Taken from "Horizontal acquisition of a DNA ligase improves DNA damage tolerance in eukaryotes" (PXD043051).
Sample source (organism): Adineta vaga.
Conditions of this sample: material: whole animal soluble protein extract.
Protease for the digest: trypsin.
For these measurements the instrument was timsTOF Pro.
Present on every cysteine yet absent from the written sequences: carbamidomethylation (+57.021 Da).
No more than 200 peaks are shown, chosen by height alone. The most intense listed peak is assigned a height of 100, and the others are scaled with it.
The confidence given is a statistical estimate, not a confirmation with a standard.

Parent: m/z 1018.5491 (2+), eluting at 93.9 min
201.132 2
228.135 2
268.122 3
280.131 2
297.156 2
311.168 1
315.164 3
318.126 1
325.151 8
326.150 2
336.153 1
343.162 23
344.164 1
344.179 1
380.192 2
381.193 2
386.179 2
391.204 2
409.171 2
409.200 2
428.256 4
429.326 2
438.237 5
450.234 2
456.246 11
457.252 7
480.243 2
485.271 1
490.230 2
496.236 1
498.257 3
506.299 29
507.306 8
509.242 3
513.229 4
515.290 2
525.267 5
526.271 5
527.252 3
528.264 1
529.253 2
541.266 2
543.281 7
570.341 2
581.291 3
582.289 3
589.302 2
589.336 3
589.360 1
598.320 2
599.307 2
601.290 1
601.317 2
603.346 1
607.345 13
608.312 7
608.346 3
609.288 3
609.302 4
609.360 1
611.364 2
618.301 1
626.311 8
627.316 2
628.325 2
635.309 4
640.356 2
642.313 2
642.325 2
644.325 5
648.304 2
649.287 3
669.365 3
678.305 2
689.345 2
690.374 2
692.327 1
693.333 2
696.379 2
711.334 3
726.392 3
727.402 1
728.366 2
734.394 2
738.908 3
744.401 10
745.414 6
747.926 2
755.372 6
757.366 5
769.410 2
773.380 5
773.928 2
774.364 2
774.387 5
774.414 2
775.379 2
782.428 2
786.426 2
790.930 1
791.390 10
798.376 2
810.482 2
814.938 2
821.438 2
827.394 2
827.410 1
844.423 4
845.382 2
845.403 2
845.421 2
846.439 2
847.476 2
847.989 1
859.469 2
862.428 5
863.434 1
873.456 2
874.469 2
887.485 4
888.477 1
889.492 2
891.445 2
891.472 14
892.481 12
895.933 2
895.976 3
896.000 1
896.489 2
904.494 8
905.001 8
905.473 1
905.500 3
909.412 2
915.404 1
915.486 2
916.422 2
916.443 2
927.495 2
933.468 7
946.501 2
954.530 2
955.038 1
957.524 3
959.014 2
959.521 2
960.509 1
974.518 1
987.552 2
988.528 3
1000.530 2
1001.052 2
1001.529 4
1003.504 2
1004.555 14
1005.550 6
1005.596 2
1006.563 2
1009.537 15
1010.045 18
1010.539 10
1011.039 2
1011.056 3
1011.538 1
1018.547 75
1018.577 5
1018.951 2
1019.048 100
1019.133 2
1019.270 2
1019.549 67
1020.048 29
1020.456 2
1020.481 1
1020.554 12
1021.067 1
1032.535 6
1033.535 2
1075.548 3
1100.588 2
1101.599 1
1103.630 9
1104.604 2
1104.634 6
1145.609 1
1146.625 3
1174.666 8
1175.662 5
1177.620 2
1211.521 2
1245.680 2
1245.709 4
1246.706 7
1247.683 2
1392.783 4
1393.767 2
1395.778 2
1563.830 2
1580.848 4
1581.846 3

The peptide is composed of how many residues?
It contains 18 residues.

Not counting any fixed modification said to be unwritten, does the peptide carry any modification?
No, there is none to report.

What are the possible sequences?
1) EVNLSTFAAVLFHTPYVK | very high, 99%

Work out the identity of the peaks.
228.14 internal NL, 315.16 a3, 325.15 b3-H2O, 336.15 internal STF, 343.16 b3, 344.16 b3 M+1, 438.24 b4-H2O, 456.25 b4, 457.25 b4 M+1, 506.30 y4, 507.31 y4 M+1, 525.27 b5-H2O, 543.28 b5, 589.34 y5-H2O, 607.35 y5, 608.35 y5 M+1, 626.31 b6-H2O, 627.32 b6-H2O M+1, 644.33 b6, 726.39 y6-H2O, 738.91 y13-NH3^2+, 744.40 y6, 773.38 b7-H2O, 774.36 b7-NH3, 782.43 y14-NH3^2+, 790.93 y14^2+, 791.39 b7, 844.42 b8-H2O, 845.40 b8-NH3, 845.42 b8-H2O M+1, 847.48 y15^2+, 862.43 b8, 863.43 b8 M+1, 873.46 y7-H2O, 891.47 y7, 892.48 y7 M+1, 895.98 b16^2+, 904.49 y16^2+, 905.00 y16^2+ M+1, 905.47 a9, 905.50 y16^2+ M+2, 916.44 b9-NH3, 933.47 b9, 1004.56 y8, 1005.55 y8 M+1, 1009.54 prec-H2O^2+, 1010.05 prec-H2O^2+ M+1, 1010.54 prec-H2O^2+ M+2, 1011.04 prec-H2O^2+ M+3, 1018.55 prec^2+, 1019.05 prec^2+ M+1, 1019.55 prec^2+ M+2, 1020.05 prec^2+ M+3, 1032.54 b10, 1033.54 b10 M+1, 1103.63 y9, 1104.63 y9 M+1, 1145.61 b11, 1174.67 y10, 1175.66 y10 M+1, 1245.71 y11, 1392.78 y12, 1563.83 y14-NH3, 1580.85 y14, 1581.85 y14 M+1